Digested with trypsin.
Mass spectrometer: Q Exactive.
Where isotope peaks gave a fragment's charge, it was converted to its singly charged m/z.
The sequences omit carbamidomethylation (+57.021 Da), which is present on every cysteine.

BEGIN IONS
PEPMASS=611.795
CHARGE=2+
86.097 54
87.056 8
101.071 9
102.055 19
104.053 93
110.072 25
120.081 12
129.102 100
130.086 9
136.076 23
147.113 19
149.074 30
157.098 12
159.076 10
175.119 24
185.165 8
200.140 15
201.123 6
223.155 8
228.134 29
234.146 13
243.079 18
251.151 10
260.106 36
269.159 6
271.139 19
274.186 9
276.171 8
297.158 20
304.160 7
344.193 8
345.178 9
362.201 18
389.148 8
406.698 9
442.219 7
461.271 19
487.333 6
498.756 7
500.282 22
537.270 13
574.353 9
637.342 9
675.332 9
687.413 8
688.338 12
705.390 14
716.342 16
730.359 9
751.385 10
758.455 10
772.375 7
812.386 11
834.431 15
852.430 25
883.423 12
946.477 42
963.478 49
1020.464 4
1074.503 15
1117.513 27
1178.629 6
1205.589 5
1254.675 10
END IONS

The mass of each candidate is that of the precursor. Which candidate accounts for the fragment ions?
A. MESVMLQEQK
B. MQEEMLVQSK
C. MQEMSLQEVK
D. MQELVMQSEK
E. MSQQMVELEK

Candidate B: MQEEMLVQSK. Match counts for b and y ions: 1 for A, 10 for B, 5 for C, 5 for D and 1 for E.

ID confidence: 99%
Annotation:
- y1 +K, 147.113
- y2 +S, 234.146
- y3 +Q, 362.201
- y4 +V, 461.271
- y5 +L, 574.353
- y6 +M, 705.390
- y7 +E, 834.431
- y8 +E, 963.478
- b2 +MQ, 260.106
- b3 +E, 389.148
- y1-H2O, 129.102
- y1-NH3, 130.086
- y3-H2O, 344.193
- y3-NH3, 345.178
- y9-NH3, 1074.503
- y9-H2O(2+), 537.270
- b2-NH3, 243.079
- L/I immonium, 86.097
- Q immonium, 101.071
- E immonium, 102.055
- M immonium, 104.053